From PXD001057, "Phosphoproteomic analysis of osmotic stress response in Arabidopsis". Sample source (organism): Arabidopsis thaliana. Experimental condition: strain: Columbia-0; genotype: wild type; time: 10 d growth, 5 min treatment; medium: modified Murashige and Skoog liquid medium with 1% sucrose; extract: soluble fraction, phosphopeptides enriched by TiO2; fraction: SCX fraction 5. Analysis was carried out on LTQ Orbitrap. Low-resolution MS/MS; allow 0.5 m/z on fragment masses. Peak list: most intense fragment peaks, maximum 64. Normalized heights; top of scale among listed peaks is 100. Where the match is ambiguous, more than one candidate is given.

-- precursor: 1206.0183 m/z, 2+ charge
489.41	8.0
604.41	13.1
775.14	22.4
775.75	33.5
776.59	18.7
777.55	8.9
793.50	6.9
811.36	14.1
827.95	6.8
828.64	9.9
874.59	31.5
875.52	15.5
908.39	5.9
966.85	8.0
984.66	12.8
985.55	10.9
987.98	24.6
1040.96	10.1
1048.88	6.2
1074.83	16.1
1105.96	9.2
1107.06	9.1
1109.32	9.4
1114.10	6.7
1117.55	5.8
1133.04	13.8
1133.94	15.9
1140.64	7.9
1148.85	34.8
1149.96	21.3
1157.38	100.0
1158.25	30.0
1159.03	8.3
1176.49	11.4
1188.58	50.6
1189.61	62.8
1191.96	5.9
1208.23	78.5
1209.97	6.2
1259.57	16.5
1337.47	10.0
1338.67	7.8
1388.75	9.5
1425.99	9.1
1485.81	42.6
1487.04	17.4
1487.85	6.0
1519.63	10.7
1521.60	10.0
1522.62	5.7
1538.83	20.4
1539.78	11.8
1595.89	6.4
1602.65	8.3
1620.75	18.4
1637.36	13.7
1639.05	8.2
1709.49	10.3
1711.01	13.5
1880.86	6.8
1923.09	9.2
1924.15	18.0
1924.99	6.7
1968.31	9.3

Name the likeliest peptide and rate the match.
NSLESGNGS[Phospho]PEANSLVGNDENVK 95%

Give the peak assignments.
parent-H3PO4^2+ at 1157.38 | y11 at 1188.58 | y14 at 1485.81 | y22^2+ at 1148.85 | y7 at 775.75 | y8 at 874.59 | b16-H3PO4 at 1538.83 | y7 13C at 776.59 | y12 at 1259.57 | y10 at 1074.83 | y8 13C at 875.52 | y5 at 604.41 | y19^2+ at 984.66 | b16-H3PO4 13C at 1539.78 | b15-H2O at 1519.63 | b13 at 1337.47 | b9-H3PO4 at 828.64 | y13 at 1388.75 | b19 at 1923.09 | y21^2+ at 1105.96 | y4 at 489.41 | y18 at 1880.86 | b17-H3PO4 at 1595.89 | y20^2+ at 1048.88 | b9-H2O at 908.39

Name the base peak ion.
Identity of m/z 1157.38: parent-H3PO4^2+ - the whole peptide after loss of phosphoric acid.